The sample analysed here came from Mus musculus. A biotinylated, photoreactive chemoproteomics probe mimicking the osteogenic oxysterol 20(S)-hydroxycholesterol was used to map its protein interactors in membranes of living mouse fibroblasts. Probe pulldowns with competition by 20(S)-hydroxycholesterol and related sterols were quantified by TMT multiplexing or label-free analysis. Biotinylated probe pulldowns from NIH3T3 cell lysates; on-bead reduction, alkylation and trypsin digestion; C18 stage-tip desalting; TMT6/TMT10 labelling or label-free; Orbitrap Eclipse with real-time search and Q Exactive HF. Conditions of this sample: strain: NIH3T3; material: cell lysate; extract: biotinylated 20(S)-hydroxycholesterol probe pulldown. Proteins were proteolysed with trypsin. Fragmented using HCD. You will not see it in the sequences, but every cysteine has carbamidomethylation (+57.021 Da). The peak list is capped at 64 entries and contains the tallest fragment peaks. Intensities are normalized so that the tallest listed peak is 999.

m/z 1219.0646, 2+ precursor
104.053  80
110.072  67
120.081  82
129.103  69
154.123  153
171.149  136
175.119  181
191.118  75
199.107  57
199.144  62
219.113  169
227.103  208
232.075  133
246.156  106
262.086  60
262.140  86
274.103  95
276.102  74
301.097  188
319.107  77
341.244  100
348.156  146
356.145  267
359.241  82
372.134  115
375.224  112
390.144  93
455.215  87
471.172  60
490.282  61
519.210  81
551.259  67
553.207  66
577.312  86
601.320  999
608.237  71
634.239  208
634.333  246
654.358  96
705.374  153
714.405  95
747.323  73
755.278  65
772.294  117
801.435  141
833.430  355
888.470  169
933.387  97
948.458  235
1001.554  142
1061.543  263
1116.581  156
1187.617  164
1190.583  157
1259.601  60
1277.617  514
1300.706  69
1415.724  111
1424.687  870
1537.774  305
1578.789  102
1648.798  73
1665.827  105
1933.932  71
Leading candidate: AFEYNM(ox)QIFSELDQAGSMLAR (high, 99%)
Precursor mass error: +2.3 ppm
Matched intensity: 50%
Bond coverage: 17 of 20
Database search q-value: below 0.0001
Observed mass: 2436.115 Da
Assignments:
175.119	y1
246.156	y2
359.241	y3
490.282	y4
577.312	y5
634.333	y6
705.374	y7
833.430	y8
948.458	y9
1061.543	y10
1190.583	y11
1277.617	y12
1424.687	y13
1537.774	y14
1665.827	y15
219.113	b2
348.156	b3
772.294	b6
1259.601	y12-H2O
1648.798	y15-NH3
608.237	b5-NH3
755.278	b6-NH3
191.118	a2
262.086	int(NM(ox))
276.102	int(M(ox)Q)
390.144	int(NM(ox)Q)
553.207	int(YNM(ox)Q)
104.053	immonium M
120.081	immonium F